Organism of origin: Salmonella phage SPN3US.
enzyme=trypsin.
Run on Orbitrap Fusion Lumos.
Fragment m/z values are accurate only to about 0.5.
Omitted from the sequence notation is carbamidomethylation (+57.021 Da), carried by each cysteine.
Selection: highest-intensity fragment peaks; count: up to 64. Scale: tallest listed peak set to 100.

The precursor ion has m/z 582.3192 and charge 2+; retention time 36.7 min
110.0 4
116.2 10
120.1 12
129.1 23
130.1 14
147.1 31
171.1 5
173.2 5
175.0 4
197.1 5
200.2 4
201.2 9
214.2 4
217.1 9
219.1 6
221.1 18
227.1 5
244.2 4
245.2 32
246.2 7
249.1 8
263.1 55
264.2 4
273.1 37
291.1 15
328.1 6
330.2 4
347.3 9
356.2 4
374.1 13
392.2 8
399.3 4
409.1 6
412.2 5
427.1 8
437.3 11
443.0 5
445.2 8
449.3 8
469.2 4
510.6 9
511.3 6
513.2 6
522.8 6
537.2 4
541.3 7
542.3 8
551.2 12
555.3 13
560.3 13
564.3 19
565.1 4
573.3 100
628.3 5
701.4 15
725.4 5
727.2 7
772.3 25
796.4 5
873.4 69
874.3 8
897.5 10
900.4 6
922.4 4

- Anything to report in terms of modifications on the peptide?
  Yes, acetylation on the N-terminus.

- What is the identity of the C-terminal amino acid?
  Lysine, i.e. K.

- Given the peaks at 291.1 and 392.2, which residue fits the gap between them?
  The residue mass of threonine (T) is 101.0, which matches the gap of 101.1.

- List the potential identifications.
  [+42.0106]-TFTAKPETVK
Confidence: highly likely, 90%

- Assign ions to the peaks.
  a1	116.2
Imm-F	120.1
y1-H2O	129.1
y1	147.1
a2	263.1
b2-H2O	273.1
b2	291.1
y3-NH3	330.2
y3	347.3
b3-H2O	374.1
b3	392.2
y8^2	437.3
b4-H2O	445.2
y9^2	510.6
y5-H2O	555.3
y6	701.4
y7	772.3
y8	873.4
y8 M+1	874.3
b8-H2O	900.4

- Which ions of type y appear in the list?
  y1, y3, y6, y7, y8 and y9.